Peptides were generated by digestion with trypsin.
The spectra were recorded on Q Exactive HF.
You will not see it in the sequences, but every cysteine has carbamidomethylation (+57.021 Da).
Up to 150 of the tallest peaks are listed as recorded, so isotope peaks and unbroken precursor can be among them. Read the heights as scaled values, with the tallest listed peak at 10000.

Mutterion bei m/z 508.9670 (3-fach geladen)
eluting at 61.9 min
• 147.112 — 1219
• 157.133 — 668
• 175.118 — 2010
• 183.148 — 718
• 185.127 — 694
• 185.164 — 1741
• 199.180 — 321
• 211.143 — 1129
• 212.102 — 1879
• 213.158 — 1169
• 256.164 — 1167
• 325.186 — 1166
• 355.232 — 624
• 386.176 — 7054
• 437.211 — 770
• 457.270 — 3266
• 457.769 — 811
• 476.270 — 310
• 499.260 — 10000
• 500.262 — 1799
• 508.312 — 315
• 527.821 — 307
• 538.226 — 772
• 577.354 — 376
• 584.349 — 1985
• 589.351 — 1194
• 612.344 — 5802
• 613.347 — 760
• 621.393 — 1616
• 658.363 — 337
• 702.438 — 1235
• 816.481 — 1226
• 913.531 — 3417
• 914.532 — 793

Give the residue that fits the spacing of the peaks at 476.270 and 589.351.
The two peaks differ by 113.081; this matches leucine or isoleucine (L/I), residue mass 113.084.

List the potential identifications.
RNDLIPNLLETVK, probability 90%

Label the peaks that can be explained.
y1 = 147.112, int. IP-CO = 183.148, int. IP = 211.143, int. PN = 212.102, int. IPN = 325.186, b3 = 386.176, y8²⁺ = 457.270, y8²⁺ 13C = 457.769, y4 = 476.270, b4 = 499.260, b4 13C = 500.262, a5 = 584.349, y5 = 589.351, b5 = 612.344, b5 13C = 613.347, y6 = 702.438, y7 = 816.481, y8 = 913.531, y8 13C = 914.532

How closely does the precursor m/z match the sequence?
Theoretical m/z 508.9630; mass error +7.9 ppm.